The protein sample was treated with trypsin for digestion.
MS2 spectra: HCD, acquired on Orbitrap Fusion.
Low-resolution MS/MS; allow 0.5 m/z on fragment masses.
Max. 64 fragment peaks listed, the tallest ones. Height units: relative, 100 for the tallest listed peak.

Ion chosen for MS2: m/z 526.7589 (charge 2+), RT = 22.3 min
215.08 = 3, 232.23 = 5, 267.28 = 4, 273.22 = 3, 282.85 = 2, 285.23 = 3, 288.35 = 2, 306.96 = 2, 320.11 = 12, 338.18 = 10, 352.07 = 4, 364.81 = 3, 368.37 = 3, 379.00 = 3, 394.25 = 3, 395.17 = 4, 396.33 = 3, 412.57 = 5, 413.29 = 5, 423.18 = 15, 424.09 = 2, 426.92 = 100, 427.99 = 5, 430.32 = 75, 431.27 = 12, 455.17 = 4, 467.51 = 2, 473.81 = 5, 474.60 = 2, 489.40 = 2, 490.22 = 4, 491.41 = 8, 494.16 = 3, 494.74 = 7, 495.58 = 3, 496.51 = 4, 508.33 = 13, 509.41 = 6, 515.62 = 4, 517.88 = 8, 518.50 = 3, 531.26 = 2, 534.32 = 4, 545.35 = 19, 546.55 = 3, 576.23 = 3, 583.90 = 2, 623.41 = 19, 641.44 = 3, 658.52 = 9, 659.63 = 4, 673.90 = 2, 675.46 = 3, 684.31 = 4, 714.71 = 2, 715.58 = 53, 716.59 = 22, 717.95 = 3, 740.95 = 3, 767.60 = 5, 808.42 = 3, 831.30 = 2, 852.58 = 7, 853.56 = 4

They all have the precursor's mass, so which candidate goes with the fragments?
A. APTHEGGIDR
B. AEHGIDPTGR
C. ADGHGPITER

Which one? B, AEHGIDPTGR. A count of matched b and y ions gives 1 for A, 13 for B and 2 for C.

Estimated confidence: 99%
Fragment annotation: 232.23 [y2 +GR] | 430.32 [y4 +PT] | 545.35 [y5 +D] | 658.52 [y6 +I] | 715.58 [y7 +G] | 852.58 [y8 +H] | 426.92 [y8++] | 338.18 [b3 +AEH] | 395.17 [b4 +G] | 508.33 [b5 +I] | 623.41 [b6 +D] | 413.29 [y4-NH3] | 641.44 [y6-NH3] | 320.11 [b3-H2O] | 490.22 [b5-H2O] | 431.27 [y4 M+1] | 659.63 [y6 M+1] | 716.59 [y7 M+1] | 853.56 [y8 M+1]